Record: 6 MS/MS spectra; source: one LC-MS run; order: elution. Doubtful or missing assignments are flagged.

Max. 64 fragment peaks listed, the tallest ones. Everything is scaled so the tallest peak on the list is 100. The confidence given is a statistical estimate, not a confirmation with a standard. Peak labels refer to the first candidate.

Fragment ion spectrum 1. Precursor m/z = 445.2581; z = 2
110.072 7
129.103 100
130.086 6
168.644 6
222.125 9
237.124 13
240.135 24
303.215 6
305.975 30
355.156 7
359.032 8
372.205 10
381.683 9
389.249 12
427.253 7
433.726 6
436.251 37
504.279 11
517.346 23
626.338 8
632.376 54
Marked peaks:
389.249: y3 +TIR
504.279: y4 +D
632.376: y5 +K
372.205: y6-H2O^2
240.135: b2-H2O
436.251: prec-H2O^2
Proposed sequence: KEKDTIR, probability 0.80

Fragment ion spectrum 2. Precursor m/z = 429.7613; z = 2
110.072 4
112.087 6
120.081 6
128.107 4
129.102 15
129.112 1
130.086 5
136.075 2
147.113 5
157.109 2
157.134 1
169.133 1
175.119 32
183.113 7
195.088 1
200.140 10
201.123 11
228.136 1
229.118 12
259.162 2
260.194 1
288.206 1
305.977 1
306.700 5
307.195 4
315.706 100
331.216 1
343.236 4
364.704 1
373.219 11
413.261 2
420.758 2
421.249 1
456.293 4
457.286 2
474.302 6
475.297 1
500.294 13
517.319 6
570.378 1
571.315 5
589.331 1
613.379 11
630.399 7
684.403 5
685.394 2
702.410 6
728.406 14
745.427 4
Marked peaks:
175.119: y1 +R
331.216: y2 +R
517.319: y4 +SV
259.162: y4^2
630.399: y5 +L
315.706: y5^2
745.427: y6 +D
373.219: y6^2
229.118: b2 +LD
684.403: b6
157.109: y1-H2O
413.261: y3-NH3
500.294: y4-NH3
613.379: y5-NH3
306.700: y5-H2O^2
307.195: y5-NH3^2
728.406: y6-NH3
364.704: y6-NH3^2
201.123: a2
420.758: prec-H2O^2
421.249: prec-NH3^2
456.293: internal LSVR
112.087: imm. R-NH3
129.112: imm. R
Proposed sequence: LDLSVRR, probability 0.70

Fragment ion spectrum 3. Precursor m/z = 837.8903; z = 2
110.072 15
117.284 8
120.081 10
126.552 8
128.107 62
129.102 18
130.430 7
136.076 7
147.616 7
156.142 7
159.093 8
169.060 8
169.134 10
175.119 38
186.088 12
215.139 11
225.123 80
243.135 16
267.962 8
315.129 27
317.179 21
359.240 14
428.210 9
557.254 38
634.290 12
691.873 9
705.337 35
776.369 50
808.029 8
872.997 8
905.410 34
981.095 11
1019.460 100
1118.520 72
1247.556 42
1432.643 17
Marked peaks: nothing assigned
Proposed sequence: no reliable match

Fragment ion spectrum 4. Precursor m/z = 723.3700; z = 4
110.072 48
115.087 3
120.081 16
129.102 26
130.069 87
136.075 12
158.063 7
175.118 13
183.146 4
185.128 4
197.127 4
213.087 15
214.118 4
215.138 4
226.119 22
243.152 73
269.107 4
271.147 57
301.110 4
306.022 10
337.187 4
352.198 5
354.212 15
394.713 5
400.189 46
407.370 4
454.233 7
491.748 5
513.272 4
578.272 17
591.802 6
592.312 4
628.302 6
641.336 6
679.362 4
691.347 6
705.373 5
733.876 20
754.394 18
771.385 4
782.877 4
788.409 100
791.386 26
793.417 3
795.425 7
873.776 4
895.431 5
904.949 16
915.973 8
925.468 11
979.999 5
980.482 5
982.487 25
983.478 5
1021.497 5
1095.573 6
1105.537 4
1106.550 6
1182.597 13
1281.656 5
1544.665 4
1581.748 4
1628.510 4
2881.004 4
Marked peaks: nothing assigned
Proposed sequence: unknown

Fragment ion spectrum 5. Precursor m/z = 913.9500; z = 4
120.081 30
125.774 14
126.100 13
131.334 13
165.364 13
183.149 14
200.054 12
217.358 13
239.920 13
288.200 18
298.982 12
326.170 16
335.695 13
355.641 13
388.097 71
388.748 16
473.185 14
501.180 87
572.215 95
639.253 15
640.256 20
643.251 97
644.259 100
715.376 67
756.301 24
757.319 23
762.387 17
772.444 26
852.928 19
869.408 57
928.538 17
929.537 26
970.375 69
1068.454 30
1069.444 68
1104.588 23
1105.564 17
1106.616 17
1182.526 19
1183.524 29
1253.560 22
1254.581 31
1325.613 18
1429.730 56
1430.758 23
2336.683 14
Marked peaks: nothing assigned
Proposed sequence: unidentified

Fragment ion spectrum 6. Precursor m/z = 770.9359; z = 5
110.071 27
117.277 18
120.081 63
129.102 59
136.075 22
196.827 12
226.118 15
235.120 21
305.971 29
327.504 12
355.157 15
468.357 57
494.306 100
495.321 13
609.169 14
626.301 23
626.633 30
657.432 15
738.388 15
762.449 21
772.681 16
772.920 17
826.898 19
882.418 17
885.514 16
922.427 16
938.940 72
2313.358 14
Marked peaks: nothing assigned
Proposed sequence: unknown

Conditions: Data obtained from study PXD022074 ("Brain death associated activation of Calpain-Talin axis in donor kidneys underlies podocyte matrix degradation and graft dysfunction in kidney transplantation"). The biological source of the sample is Homo sapiens. Sample conditions: run type: fraction series; material: kidney cortex biopsy, pooled; fraction: gel slice 15. Protease for the digest: trypsin. Instrument: Q Exactive HF.